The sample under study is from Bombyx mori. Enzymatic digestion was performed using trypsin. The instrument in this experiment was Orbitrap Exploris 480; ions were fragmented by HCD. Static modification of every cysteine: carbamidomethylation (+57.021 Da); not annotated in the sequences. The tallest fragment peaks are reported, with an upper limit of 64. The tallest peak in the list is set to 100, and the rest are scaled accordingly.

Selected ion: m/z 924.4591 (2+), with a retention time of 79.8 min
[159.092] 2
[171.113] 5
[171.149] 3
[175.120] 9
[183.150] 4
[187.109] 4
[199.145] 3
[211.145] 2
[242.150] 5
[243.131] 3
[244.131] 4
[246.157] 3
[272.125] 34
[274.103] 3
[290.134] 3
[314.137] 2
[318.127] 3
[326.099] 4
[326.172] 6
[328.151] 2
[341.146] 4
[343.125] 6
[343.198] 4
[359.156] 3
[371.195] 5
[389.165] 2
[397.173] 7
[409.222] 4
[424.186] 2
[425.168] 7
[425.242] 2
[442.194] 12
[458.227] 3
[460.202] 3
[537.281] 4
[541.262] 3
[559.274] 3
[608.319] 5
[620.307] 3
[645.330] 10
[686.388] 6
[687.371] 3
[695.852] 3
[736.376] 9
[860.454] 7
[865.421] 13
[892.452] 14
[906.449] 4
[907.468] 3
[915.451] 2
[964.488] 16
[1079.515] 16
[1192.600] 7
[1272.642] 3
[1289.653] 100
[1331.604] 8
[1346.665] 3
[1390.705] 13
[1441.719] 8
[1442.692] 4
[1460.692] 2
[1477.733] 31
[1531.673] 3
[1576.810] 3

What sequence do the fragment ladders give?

The 2+ precursor ion, m/z 924.4591, has neutral mass 1846.904 Da.

y ions, from the C-terminus, starting at water plus a proton (19.018):
y1 175.120: +156.102 = R
y2 246.157: +71.037 = A
y3 409.222: +163.065 = Y
y4 537.281: +128.059 = Q
y5 608.319: +71.038 = A
y6 736.376: +128.057 = Q
y7 865.421: +129.045 = E
y8 964.488: +99.067 = V
y9 1079.515: +115.027 = D
y10 1192.600: +113.085 = L/I
y11 1289.653: +97.053 = P
y12 1390.705: +101.052 = T
y13 1477.733: +87.028 = S
y14 1576.810: +99.077 = V
MH+ - last y ion: 271.10 = a stretch that the mass alone does not identify

Stepping through the b ions from the N-terminus, beginning from a proton (1.007):
b 272.125: +271.118 = a mass that would fit D + R
b 371.195: +99.070 = V
b 458.227: +87.032 = S
b 559.274: +101.047 = T

Sequence with mass gaps: [gap 271.118]VSTPLDVEQAQYAR. Each L may be isoleucine.

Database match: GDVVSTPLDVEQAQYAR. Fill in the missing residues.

271.118: GDV, 271.117 by calculation
Calculated mass 1846.906 Da; observed 1846.904 Da.

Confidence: 99%
Ion assignments: int. VV-CO 171.149 | y1 175.120 | int. PL-CO 183.150 | int. VS 187.109 | int. VV 199.145 | int. PL 211.145 | a3 244.131 | y2 246.157 | b3 272.125 | int. PLD 326.172 | a4 343.198 | b4 371.195 | y3 409.222 | int. PLDV 425.242 | b5 458.227 | y4 537.281 | b6-H2O 541.262 | b6 559.274 | y5 608.319 | y11²⁺ 645.330 | y12²⁺ 695.852 | y6 736.376 | y7 865.421 | precursor-H2O²⁺ 915.451 | y8 964.488 | y9 1079.515 | y10 1192.600 | y11 1289.653 | y12 1390.705 | y13 1477.733 | y14 1576.810